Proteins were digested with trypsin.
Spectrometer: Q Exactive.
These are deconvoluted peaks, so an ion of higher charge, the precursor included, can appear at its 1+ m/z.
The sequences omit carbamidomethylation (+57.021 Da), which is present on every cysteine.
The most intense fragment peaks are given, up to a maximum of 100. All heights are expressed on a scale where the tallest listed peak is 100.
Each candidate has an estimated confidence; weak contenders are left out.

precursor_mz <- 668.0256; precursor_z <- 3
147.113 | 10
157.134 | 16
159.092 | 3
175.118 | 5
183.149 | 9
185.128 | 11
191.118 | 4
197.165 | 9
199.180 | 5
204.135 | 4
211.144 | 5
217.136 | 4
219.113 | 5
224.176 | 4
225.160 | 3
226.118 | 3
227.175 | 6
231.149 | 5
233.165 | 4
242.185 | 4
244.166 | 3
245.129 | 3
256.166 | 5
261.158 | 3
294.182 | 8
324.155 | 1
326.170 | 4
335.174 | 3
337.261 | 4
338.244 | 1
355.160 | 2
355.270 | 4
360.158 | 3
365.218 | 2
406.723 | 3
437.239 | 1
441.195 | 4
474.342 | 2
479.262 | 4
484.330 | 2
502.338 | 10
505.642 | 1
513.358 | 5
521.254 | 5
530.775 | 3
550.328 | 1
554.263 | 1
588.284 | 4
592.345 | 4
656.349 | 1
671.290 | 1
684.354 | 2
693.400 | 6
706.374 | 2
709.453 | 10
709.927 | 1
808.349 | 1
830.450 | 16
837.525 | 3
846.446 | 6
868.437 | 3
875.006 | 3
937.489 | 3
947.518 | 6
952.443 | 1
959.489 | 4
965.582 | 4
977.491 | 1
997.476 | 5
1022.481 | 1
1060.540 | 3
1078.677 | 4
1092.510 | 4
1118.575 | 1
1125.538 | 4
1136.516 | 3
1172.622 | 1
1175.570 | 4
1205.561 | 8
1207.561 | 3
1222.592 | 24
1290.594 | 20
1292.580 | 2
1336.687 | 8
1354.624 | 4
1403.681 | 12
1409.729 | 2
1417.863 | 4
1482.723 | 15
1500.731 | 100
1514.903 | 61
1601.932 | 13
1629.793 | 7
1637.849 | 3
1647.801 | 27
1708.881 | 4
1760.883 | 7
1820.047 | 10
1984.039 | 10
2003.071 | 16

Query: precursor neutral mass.
Take the m/z, subtract 1.00728, multiply what remains by 3, and you get 2001.055 Da.

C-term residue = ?
Residue: lysine (K).

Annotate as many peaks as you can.
y1 at 147.113; internal PI-CO at 183.149; internal AF-CO at 191.118; internal LL-CO at 199.180; internal PI at 211.144; internal AF at 219.113; b2-H2O at 224.176; b2-NH3 at 225.160; internal LL at 227.175; internal LF-CO at 233.165; b2 at 242.185; internal FP at 245.129; internal LF at 261.158; y2 at 294.182; internal PID at 326.170; b3-H2O at 337.261; b3-NH3 at 338.244; b3 at 355.270; y3 at 365.218; y7-H2O^2 at 406.723; internal PIDD at 441.195; a4 at 474.342; y4 at 479.262; b4-H2O at 484.330; b4 at 502.338; y9^2 at 530.775; y10^2 at 588.284; y5 at 592.345; internal PIDDTE at 671.290; y7 at 830.450; y16^2 at 937.489; y8 at 959.489; y9 at 1060.540; b10 at 1172.622; y10 at 1175.570; y11 at 1290.594; y12 at 1403.681; y13-H2O at 1482.723; y13 at 1500.731; y14-H2O at 1629.793; b14 at 1637.849; y14 at 1647.801; b15 at 1708.881; y15 at 1760.883

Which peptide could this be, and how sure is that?
KLLFPIDDTEHTLNAFK
Conf.: secure

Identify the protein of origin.
UspA domain-containing protein (NEMVEDRAFT_v1g237410, A7SPH1), residues 6 to 22.

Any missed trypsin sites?
1, after K1.